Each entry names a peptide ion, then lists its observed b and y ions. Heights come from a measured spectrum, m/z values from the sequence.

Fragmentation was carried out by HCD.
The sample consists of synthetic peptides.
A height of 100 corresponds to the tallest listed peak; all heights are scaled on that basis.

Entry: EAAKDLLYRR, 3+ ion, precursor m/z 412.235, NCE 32
[166.114, 1] y(2)(2+)
[175.119, 26] y(1)
[201.087, 5] b(2)
[247.645, 3] y(3)(2+)
[272.124, 2] b(3)
[304.187, 6] y(4)(2+)
[331.220, 2] y(2)
[360.729, 96] y(5)(2+)
[400.219, 4] b(4)
[418.243, 94] y(6)(2+)
[482.290, 73] y(7)(2+)
[494.283, 8] y(3)
[515.246, 1] b(5)
[517.809, 100] y(8)(2+)
[530.793, 5] b(9)(2+)
[553.327, 29] y(9)(2+)
[607.367, 4] y(4)
[628.330, 1] b(6)
[720.452, 3] y(5)
[835.478, 3] y(6)

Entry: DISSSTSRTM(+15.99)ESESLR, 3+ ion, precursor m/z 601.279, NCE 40
[175.119, 100] y(1)
[229.118, 49] b(2)
[288.203, 9] y(2)
[316.150, 7] b(3)
[375.235, 43] y(3)
[504.278, 10] y(4)
[591.310, 40] y(5)
[606.288, 16] y(10)(2+)
[656.812, 7] y(11)(2+)
[700.328, 17] y(12)(2+)
[720.352, 20] y(6)
[743.844, 11] y(13)(2+)
[787.360, 39] y(14)(2+)
[968.435, 6] y(8)

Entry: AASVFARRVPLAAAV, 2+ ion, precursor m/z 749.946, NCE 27
[118.086, 14] y(1)
[143.081, 25] b(2)
[189.123, 57] y(2)
[230.114, 30] b(3)
[260.160, 18] y(3)
[329.182, 12] b(4)
[331.198, 11] y(4)
[430.248, 8] b(8)(2+)
[479.783, 16] b(9)(2+)
[541.334, 67] y(6)
[547.287, 15] b(6)
[584.851, 23] b(11)(2+)
[620.370, 31] b(12)(2+)
[635.393, 11] y(12)(2+)
[640.403, 13] y(7)
[655.888, 44] b(13)(2+)
[691.407, 100] b(14)(2+)
[703.389, 26] b(7)
[796.504, 24] y(8)
[958.558, 12] b(9)

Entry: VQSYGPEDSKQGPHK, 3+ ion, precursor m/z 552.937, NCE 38
[147.113, 13] y(1)
[228.134, 46] b(2)
[284.172, 12] y(2)
[315.166, 8] b(3)
[347.703, 1] y(6)(2+)
[381.224, 13] y(3)
[391.219, 9] y(7)(2+)
[438.246, 36] y(4)
[448.733, 7] y(8)(2+)
[513.254, 7] y(9)(2+)
[561.781, 68] y(10)(2+)
[566.305, 22] y(5)
[590.291, 100] y(11)(2+)
[671.823, 17] y(12)(2+)
[694.399, 14] y(6)
[715.339, 20] y(13)(2+)
[761.346, 3] b(7)
[779.368, 1] y(14)(2+)
[781.432, 37] y(7)
[896.458, 40] y(8)
[1025.501, 22] y(9)
[1122.554, 18] y(10)
[1179.575, 27] y(11)
[1342.639, 2] y(12)

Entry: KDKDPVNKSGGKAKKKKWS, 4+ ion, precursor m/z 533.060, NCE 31
[292.129, 7] y(2)
[292.656, 5] b(5)(2+)
[463.259, 7] b(8)(2+)
[482.956, 8] y(13)(3+)
[487.251, 29] b(4)
[548.330, 100] y(15)(3+)
[559.346, 6] y(10)(2+)
[602.862, 32] y(11)(2+)
[613.371, 11] b(17)(3+)
[666.909, 15] y(12)(2+)
[667.713, 37] y(18)(3+)
[675.397, 6] b(18)(3+)
[723.931, 24] y(13)(2+)

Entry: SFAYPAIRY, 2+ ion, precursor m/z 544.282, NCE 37
[182.081, 14] y(1)
[235.108, 67] b(2)
[306.145, 26] b(3)
[310.182, 14] y(5)(2+)
[338.182, 3] y(2)
[391.713, 1] y(6)(2+)
[451.266, 3] y(3)
[522.303, 8] y(4)
[619.356, 100] y(5)
[782.420, 25] y(6)
[853.457, 49] y(7)
[906.483, 1] b(8)

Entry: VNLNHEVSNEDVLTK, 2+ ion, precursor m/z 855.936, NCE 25
[147.113, 25] y(1)
[248.160, 89] y(2)
[327.203, 17] b(3)
[361.245, 61] y(3)
[441.246, 13] b(4)
[460.313, 57] y(4)
[568.770, 2] b(10)(2+)
[575.340, 17] y(5)
[578.305, 42] b(5)
[626.284, 77] b(11)(2+)
[635.817, 47] y(11)(2+)
[675.818, 41] b(12)(2+)
[692.839, 55] y(12)(2+)
[704.383, 7] y(6)
[707.347, 64] b(6)
[732.360, 9] b(13)(2+)
[749.381, 71] y(13)(2+)
[782.884, 23] b(14)(2+)
[806.402, 100] y(14)(2+)
[806.416, 100] b(7)
[818.425, 15] y(7)
[893.448, 11] b(8)
[905.457, 68] y(8)
[1004.526, 65] y(9)
[1007.490, 7] b(9)
[1133.568, 61] y(10)
[1136.533, 17] b(10)
[1251.560, 64] b(11)
[1270.627, 46] y(11)
[1350.628, 60] b(12)
[1384.670, 18] y(12)
[1463.713, 41] b(13)
[1497.754, 5] y(13)
[1564.760, 11] b(14)

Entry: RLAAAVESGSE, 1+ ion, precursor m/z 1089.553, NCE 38
[148.060, 21] y(1)
[235.092, 14] y(2)
[270.192, 31] b(2)
[341.230, 21] b(3)
[379.146, 17] y(4)
[412.267, 36] b(4)
[483.304, 46] b(5)
[582.372, 23] b(6)
[711.415, 100] b(7)
[942.500, 42] b(10)